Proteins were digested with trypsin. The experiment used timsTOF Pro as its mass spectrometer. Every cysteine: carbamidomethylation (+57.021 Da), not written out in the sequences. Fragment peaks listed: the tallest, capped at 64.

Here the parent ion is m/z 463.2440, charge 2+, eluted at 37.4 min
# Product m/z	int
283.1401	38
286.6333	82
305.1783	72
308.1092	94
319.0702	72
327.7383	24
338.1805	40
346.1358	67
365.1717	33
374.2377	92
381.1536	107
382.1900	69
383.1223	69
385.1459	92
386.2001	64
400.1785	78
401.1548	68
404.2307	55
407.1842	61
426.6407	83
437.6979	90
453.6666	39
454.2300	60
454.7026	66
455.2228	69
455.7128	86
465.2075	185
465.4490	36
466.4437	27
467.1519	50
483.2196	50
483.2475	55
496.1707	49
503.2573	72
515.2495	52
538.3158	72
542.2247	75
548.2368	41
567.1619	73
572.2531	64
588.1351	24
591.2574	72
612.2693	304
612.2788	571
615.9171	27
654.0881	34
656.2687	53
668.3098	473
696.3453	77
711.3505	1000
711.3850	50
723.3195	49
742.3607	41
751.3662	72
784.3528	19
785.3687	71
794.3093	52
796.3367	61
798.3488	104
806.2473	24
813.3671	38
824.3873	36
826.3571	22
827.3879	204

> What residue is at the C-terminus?
Lysine, written K.

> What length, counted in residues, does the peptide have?
The peptide is 8 residues long.

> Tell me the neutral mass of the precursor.
Subtract 1.00728 from the m/z and multiply the result by 2: 924.473 Da.

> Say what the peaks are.
305.1783 is y3 +TGK | 465.2075 is y4 +C | 612.2788 is y5 +F | 711.3505 is y6 +V | 454.2300 is p-H2O(2+)

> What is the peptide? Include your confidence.
TLVFCTGK [very high, 98%]